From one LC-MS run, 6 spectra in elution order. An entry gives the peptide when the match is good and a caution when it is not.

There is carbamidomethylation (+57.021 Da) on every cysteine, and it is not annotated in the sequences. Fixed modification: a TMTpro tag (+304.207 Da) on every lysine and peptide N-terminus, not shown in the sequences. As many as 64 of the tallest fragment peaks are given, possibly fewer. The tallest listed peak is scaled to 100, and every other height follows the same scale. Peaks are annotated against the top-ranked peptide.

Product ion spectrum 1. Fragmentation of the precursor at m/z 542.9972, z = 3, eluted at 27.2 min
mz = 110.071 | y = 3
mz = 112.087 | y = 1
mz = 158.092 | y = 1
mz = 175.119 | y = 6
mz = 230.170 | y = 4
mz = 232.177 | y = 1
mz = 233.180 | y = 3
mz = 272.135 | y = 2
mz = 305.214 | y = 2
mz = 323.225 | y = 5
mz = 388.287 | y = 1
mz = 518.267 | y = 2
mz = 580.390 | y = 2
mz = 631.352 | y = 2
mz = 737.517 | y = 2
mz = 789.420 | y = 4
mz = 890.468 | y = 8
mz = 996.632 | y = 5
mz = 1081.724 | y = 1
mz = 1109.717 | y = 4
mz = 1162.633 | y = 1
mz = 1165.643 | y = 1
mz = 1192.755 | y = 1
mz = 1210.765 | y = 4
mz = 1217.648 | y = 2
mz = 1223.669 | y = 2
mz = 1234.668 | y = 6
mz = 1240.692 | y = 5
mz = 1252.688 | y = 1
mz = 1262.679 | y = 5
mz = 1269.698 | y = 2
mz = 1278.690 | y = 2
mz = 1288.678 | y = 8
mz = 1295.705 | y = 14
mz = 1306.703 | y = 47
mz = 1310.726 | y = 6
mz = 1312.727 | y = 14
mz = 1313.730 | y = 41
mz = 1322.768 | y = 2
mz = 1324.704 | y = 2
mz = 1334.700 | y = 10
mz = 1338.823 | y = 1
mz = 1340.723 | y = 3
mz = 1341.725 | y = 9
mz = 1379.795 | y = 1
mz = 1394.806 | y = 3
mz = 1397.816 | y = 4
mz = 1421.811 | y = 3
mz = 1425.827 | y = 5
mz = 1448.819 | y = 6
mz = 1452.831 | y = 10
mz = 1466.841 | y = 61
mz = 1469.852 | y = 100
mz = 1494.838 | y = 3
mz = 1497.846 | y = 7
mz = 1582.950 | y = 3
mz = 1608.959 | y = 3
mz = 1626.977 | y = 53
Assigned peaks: 1626.977: parent+ | 890.468: y(8)+ | 175.119: y(1)+ | 996.632: b(4)+ | 1109.717: b(5)+ | 789.420: y(7)+ | 1210.765: b(6)+ | 305.214: whole tag | 737.517: b(1)+ | 272.135: y(2)-NH3+ | 518.267: y(4)+ | 631.352: y(5)+ | 1192.755: b(6)-H2O+ | 112.087: imm R-NH3 | 1338.823: b(7)+ | 158.092: y(1)-NH3+ | 1081.724: a(5)+
Call: KTGTLTQNR (confidence 0.90)
Elemental formula: C57[13C]14H125N17[15N]4O21
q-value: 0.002

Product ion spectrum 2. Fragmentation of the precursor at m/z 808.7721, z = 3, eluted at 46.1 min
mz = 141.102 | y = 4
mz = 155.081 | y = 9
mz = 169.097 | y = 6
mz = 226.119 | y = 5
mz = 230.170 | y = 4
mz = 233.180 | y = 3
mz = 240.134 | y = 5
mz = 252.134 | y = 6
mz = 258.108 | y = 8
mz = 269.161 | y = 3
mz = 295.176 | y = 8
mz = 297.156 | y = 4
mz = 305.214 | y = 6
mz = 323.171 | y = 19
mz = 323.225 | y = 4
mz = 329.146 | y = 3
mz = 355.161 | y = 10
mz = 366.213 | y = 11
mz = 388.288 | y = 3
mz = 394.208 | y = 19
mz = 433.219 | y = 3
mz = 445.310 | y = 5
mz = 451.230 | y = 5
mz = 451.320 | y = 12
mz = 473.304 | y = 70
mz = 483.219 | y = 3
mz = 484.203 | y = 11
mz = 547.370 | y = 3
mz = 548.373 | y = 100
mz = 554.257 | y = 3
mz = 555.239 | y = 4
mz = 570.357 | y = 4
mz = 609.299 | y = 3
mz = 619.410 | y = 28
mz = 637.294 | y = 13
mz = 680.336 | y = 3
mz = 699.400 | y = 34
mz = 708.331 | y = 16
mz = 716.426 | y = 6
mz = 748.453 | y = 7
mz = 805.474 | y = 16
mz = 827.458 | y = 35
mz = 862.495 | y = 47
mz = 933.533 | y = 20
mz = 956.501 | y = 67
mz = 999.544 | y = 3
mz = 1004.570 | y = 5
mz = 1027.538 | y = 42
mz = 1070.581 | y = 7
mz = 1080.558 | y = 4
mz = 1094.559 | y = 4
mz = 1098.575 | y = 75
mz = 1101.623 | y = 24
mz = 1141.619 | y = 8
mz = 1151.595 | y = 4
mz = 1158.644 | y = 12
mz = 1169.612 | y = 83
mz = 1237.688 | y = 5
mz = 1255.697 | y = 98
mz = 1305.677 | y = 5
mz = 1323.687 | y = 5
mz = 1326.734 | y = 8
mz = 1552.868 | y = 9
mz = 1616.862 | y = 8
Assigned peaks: 548.373: y(2)+ | 1255.697: y(11)+ | 1169.612: b(9)+ | 1098.575: b(8)+ | 473.304: b(2)+ | 956.501: b(6)+ | 862.495: y(6)+ | 1027.538: b(7)+ | 827.458: b(5)+ | 699.400: b(4)+ | 619.410: y(3)+ | 1101.623: y(9)+ | 933.533: y(7)+ | 323.171: APGP internal | 394.208: PGPAA internal | 805.474: y(5)+ | 451.320: y(1)+ | 1158.644: y(10)+ | 484.203: PEQE internal | 366.213: y(4)-NH3++ | 355.161: PEQ internal | 155.081: PG internal | 1326.734: y(12)+ | 1141.619: y(10)-NH3+ | 258.108: EQ internal | 748.453: y(4)+ | 1070.581: a(8)+ | 305.214: whole tag | 252.134: PGP internal | 169.097: AP internal | 1305.677: b(11)-H2O+ | 226.119: APG internal | 240.134: AAP internal | 1323.687: b(11)+ | 445.310: a(2)+ | 1237.688: y(11)-H2O+ | 451.230: PGPAAG internal | 1004.570: y(8)+ | 141.102: AP-CO internal | 555.239: PEQEA internal | 297.156: AAPG internal | 570.357: b(3)+ | 1080.558: b(8)-H2O+ | 1151.595: b(9)-H2O+ | 999.544: a(7)+ | 329.146: QEA internal | 483.219: PAAGGE internal
Call: PAPEQEAAAPGPAAGGEAPK (confidence 0.99)
Elemental formula: C94[13C]14H172N24[15N]4O34
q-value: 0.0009
Taxon: Rattus norvegicus

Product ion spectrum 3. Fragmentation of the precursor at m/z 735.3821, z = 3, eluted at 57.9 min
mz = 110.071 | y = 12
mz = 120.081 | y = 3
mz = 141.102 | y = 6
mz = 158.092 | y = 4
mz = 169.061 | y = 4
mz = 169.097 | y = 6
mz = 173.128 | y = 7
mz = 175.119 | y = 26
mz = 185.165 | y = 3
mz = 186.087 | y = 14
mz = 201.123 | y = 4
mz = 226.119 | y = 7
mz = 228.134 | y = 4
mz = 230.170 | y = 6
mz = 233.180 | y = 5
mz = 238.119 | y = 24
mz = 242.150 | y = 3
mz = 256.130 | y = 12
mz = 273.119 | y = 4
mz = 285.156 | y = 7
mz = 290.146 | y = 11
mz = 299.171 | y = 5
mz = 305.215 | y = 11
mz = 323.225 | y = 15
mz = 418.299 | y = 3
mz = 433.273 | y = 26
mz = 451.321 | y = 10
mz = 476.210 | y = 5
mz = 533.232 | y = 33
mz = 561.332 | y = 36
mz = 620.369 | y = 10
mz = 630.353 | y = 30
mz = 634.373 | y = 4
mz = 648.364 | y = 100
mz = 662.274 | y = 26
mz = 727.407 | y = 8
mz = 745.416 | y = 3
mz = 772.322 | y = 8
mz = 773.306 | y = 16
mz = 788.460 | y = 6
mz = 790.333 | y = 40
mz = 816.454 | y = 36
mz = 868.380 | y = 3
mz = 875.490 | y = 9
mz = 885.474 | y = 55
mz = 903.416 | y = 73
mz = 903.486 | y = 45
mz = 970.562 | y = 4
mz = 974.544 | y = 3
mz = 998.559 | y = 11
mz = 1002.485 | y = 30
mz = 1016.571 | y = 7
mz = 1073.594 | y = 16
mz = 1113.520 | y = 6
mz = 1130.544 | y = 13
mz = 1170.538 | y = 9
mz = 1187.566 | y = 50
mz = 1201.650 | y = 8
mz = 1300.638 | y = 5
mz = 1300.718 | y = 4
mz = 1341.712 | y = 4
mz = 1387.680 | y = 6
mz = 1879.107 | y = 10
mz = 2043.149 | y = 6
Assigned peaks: 648.364: b(3)+ | 903.416: y(8)+ | 885.474: b(6)-H2O+ | 1187.566: y(11)+ | 903.486: b(6)+ | 790.333: y(7)+ | 561.332: b(2)+ | 816.454: b(5)+ | 533.232: y(5)+ | 630.353: b(3)-H2O+ | 1002.485: y(9)+ | 433.273: b(1)+ | 175.119: y(1)+ | 662.274: y(6)+ | 238.119: SPA-H2O internal | 773.306: y(7)-NH3+ | 1073.594: b(8)+ | 186.087: GQ internal | 1130.544: y(10)+ | 256.130: SPA internal | 305.215: whole tag | 998.559: b(7)-H2O+ | 290.146: y(2)+ | 620.369: a(3)+ | 1170.538: y(11)-NH3+ | 875.490: a(6)+ | 727.407: b(4)-H2O+ | 1201.650: b(9)+ | 772.322: y(7)-H2O+ | 285.156: GQV internal | 173.128: SI-CO internal | 1016.571: b(7)+ | 1387.680: y(13)+ | 788.460: a(5)+ | 1113.520: y(10)-NH3+ | 169.097: PA internal | 141.102: PA-CO internal | 1300.638: y(12)+ | 476.210: y(4)+ | 299.171: IGQ internal | 228.134: QV internal | 201.123: SI internal | 158.092: y(1)-NH3+ | 273.119: y(2)-NH3+ | 1300.718: b(10)+ | 242.150: IQ internal | 745.416: b(4)+
Call: QQSPASIGQVIQEGGEDR as its M+1 isotope (confidence 0.99)
Elemental formula: C85[13C]7H152N26[15N]2O34
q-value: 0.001
Taxon: Rattus norvegicus

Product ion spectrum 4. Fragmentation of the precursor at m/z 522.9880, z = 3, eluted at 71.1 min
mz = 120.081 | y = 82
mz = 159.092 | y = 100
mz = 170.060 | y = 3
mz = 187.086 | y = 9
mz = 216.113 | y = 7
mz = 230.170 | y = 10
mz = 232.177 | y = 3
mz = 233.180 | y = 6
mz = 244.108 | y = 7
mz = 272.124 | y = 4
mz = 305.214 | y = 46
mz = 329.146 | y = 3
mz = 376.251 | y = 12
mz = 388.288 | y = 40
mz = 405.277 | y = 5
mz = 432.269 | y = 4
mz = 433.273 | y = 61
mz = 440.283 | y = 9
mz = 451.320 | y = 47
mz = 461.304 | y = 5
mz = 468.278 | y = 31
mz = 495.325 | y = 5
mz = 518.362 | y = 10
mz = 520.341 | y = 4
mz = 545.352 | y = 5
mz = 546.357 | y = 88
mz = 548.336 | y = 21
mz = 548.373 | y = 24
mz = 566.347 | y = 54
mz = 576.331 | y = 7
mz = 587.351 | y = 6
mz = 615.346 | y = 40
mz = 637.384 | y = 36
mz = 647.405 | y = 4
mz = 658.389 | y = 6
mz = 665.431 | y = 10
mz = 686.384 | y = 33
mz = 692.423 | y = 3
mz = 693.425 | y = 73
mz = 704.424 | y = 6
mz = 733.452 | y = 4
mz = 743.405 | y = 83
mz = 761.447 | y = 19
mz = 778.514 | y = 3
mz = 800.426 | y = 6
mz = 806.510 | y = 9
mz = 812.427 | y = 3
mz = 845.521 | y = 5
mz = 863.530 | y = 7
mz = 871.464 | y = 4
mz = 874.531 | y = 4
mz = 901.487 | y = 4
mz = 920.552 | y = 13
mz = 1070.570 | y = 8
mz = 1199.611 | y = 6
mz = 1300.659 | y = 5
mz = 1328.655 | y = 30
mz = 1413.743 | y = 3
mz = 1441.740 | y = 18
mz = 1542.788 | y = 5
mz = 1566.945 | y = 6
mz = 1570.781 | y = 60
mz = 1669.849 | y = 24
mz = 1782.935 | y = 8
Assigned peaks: 546.357: b(2)+ | 120.081: imm F | 693.425: b(3)+ | 433.273: b(1)+ | 451.320: y(1)+ | 305.214: whole tag | 548.336: y(2)+ | 761.447: y(5)+ | 920.552: b(6)+ | 518.362: a(2)+ | 665.431: a(3)+ | 806.510: b(4)+ | 863.530: b(5)+ | 1566.945: parent+ | 704.424: y(4)+ | 845.521: b(5)-H2O+ | 405.277: a(1)+ | 874.531: y(6)+ | 647.405: y(3)+ | 778.514: a(4)+
Call: QIFLGGVD[-18.0106]K (confidence 0.55)

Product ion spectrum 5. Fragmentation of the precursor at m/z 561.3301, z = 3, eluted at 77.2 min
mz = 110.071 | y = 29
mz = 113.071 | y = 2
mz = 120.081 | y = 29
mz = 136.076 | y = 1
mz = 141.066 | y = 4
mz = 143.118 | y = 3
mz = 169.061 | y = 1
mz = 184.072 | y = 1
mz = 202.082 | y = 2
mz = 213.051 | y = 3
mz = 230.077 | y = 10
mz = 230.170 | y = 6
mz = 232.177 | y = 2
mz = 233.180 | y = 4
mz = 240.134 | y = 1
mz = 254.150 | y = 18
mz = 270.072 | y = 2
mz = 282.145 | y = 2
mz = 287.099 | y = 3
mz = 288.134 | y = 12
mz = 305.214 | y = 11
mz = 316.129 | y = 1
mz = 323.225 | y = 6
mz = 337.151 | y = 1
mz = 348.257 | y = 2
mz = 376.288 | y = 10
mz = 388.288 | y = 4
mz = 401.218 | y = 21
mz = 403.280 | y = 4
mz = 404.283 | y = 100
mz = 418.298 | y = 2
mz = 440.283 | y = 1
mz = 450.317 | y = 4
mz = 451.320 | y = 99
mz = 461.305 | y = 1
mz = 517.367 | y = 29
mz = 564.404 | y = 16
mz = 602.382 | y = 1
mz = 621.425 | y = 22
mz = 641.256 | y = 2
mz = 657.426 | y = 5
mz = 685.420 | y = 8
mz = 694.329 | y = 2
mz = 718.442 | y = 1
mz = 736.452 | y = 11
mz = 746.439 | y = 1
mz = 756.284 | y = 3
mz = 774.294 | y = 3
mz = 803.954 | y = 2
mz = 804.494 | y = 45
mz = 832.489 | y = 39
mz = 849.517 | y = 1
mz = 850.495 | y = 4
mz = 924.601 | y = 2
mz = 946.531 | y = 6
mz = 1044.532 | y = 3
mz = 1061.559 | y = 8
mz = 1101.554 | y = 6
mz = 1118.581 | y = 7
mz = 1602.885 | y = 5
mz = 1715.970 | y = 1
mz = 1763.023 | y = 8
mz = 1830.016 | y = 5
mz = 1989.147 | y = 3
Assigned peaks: 404.283: b(1)+ | 451.320: y(1)+ | 804.494: a(5)+ | 832.489: b(5)+ | 120.081: imm F | 517.367: b(2)+ | 621.425: y(3)+ | 564.404: y(2)+ | 305.214: whole tag | 736.452: y(4)+ | 230.077: ND internal | 376.288: a(1)+ | 685.420: b(4)+ | 1061.559: b(7)+ | 1118.581: b(8)+ | 1101.554: b(8)-NH3+ | 946.531: b(6)+ | 657.426: a(4)+ | 141.066: N[-17.0265]A-CO internal | 850.495: y(5)+ | 1044.532: b(7)-NH3+ | 287.099: NDG internal | 202.082: ND-CO internal | 282.145: IN[-17.0265]A internal | 718.442: y(4)-H2O+ | 169.061: N[-17.0265]A internal | 316.129: N[-17.0265]AF internal
Call: VIN[-17.0265]AFNDGLK (confidence 0.75)

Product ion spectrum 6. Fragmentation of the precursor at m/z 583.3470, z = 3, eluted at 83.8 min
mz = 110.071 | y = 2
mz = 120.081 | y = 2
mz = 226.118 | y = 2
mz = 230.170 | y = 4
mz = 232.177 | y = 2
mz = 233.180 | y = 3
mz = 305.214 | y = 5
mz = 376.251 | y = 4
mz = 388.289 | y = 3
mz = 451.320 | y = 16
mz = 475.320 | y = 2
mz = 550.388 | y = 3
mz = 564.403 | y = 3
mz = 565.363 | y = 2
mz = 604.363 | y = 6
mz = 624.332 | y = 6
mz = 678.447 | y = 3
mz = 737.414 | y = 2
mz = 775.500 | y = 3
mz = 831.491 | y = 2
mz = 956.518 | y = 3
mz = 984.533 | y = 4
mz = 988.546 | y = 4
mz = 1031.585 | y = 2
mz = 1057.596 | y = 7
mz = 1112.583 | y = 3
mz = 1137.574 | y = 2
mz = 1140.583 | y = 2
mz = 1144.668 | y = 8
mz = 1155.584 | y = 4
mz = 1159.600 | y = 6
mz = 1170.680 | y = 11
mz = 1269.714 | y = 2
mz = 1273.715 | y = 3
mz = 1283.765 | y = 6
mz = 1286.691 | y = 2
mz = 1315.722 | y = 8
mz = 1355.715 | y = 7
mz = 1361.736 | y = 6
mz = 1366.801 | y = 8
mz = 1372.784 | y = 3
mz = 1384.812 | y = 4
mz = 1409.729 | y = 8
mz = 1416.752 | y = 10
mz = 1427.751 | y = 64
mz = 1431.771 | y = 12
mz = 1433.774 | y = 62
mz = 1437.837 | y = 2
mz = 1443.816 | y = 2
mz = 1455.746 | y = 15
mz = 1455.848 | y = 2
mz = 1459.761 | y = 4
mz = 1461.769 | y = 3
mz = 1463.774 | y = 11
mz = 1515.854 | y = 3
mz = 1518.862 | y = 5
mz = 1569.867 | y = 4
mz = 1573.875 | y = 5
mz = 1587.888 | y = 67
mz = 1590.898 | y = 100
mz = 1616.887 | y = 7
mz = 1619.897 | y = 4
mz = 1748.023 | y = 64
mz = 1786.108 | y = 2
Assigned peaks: -
Call: no confident match

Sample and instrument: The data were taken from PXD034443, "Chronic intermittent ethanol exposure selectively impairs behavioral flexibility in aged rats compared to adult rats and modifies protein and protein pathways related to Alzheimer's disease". The analysed material came from Rattus norvegicus. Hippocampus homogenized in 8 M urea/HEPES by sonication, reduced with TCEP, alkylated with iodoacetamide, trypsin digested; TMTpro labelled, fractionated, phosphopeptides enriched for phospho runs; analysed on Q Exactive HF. Proteolytic enzyme: trypsin. What were the spectra measured on? Q Exactive HF.